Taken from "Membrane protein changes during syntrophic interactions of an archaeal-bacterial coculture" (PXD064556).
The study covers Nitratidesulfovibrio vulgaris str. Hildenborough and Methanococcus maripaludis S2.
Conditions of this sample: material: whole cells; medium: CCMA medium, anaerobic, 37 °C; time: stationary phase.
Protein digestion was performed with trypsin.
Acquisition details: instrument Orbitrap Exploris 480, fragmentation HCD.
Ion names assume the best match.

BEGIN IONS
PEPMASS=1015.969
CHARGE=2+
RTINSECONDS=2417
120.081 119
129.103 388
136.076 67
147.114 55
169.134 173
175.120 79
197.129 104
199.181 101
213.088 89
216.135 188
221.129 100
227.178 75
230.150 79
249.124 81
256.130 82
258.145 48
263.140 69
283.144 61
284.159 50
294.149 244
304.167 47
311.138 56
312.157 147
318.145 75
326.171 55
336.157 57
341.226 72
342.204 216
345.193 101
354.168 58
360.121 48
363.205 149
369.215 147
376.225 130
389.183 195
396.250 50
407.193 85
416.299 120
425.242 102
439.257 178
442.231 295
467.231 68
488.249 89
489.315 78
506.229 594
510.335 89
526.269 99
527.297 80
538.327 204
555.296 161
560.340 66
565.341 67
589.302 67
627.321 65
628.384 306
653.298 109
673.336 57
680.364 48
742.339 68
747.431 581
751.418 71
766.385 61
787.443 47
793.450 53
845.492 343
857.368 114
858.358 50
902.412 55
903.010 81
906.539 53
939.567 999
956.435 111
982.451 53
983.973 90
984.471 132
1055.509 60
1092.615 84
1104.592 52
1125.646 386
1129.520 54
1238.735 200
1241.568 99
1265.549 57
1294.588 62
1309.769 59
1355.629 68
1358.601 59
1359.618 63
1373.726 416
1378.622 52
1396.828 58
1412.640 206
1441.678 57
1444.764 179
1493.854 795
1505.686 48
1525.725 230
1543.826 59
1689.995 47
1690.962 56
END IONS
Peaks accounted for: y1+ +K at 147.114, y2+ +M(+15.99) at 294.149, y4+ +PD at 506.229, y5+ +F at 653.298, y6+ +L at 766.385, y8+ +TD at 982.451, y9+ +F at 1129.520, y11+ +ND at 1358.601, y12+ +F at 1505.686, b2+ +SK at 216.135, b3+ +F at 363.205, b4+ +Y at 526.269, b5+ +F at 673.336, b7+ +ND at 902.412, b10+ +FTD at 1265.549, b11+ +L at 1378.622, b12+ +F at 1525.725, y1-H2O+ at 129.103, y2-CH4SO+ at 230.150, y4-CH4SO+ at 442.231, y5-CH4SO+ at 589.302, y12-CH4SO+ at 1441.678, b3-H2O+ at 345.193, precursor-CH4SO++ at 983.973, immonium F at 120.081, immonium Y at 136.076, precursor-CH4SO++ 13C at 984.471
Proposed sequence: SKFYFNDFTDLFPDM(+15.99)K - 0.99
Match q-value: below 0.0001
Protein: Protein DsvD (dsvD, Q46582)
Protein positions: 20-35
Organism: Nitratidesulfovibrio vulgaris
Measured neutral mass: 2029.923 Da
Order taken from the database: S1-K2, N6-D7, T9-D10, P13-D14
Looks chimeric with: ILDPVPSALWPTIPDKLR/2 at m/z 1016.09, with y1+ at 175.120, b2+ at 227.178, b3+ at 342.204, y3+ at 416.299, b4+ at 439.257, b5+ at 538.327, y5+ at 628.384, b8+ at 793.450, b9+ at 906.539, y8+ at 939.567, b10+ at 1092.615, y9+ at 1125.646, y10+ at 1238.735, y11+ at 1309.769, y13+ at 1493.854